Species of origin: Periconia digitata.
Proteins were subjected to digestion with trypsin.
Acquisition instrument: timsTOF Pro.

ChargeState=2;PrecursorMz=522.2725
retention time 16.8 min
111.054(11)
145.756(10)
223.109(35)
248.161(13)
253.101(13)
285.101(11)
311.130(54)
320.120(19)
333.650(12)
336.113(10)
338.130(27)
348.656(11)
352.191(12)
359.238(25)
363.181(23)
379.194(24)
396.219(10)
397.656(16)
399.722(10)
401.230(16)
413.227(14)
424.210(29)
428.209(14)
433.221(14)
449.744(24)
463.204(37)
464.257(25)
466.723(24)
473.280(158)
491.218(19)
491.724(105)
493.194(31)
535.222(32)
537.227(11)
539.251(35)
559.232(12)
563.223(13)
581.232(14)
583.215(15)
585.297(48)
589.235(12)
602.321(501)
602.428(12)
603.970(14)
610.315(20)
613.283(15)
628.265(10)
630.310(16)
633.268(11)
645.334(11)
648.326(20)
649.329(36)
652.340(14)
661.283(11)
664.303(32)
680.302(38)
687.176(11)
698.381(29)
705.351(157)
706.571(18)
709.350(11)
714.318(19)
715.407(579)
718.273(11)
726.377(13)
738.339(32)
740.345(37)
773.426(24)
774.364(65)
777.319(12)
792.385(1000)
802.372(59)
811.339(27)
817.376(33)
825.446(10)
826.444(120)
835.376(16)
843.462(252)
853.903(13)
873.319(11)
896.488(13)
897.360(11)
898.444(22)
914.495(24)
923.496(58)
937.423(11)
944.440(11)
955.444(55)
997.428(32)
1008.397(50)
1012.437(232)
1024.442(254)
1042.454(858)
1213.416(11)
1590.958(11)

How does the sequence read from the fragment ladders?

Precursor (2+) at m/z 522.2725: neutral mass 1042.530 Da.

y ions: C-terminus first, starting mass water plus a proton (19.018):
y? 359.238: +340.220 = an unread stretch
y? 473.280: +114.042 = N
y? 602.321: +129.041 = E
y? 715.407: +113.086 = L/I
y? 843.462: +128.055 = Q
y? 914.495: +71.033 = A
From: last y ion; to: whole peptide (MH+); difference: 129.04 = E

The steps fix EAQLEN<gap 340.220>, where a mass stands for residues that they leave open. Leu and Ile weigh the same, so both are written L.

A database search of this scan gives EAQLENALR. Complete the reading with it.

340.220 = ALR (calculated 340.222)
The peptide's calculated mass is 1042.541 Da.

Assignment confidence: 0.99
Peak identities:
311.130	b3-H2O
359.238	y3
413.227	y7-H2O++
428.209	internal LENA
473.280	y4
585.297	y5-NH3
602.321	y5
698.381	y6-NH3
715.407	y6
738.339	b7-H2O
825.446	y7-H2O
826.444	y7-NH3
843.462	y7
896.488	y8-H2O
914.495	y8